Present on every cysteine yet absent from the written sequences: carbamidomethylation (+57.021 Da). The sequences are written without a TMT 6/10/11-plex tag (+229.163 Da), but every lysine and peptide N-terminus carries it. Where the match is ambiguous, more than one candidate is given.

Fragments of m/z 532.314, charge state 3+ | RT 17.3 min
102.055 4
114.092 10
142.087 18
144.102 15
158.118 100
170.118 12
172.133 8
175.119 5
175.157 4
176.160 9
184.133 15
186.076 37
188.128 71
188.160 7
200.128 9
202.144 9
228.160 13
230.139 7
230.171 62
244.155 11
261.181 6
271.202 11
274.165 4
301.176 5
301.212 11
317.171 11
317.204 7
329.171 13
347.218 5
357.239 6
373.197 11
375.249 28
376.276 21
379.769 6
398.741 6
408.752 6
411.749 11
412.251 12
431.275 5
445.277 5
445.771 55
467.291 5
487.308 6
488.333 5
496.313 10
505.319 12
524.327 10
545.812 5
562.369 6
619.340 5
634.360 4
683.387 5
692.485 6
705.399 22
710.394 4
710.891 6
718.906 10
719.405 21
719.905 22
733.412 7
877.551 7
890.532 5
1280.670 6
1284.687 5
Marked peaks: y1 at 376.276, y2 at 505.319, y3 at 634.360, y4 at 705.399, b1 at 317.204, b4 at 890.532, b4^2+ at 445.771, b6^2+ at 545.812, y2-18 at 487.308, y2-18^2+ at 244.155, immonium E at 102.055, intact tag at 230.171
Candidate peptides:
1. SKTDAEEK [0.98]
Mods: only the fixed ones
Theoretical neutral mass: 1593.9182 Da
Explained intensity: 25%
Bond coverage: 5 of 7
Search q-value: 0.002

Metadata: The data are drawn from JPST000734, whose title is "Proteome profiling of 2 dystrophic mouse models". The sample is from Mus musculus. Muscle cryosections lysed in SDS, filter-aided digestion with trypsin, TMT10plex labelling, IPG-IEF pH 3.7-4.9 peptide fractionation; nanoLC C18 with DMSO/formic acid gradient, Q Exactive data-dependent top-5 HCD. Protein cleavage by trypsin. For these measurements the instrument was Q Exactive and fragmentation was done by HCD.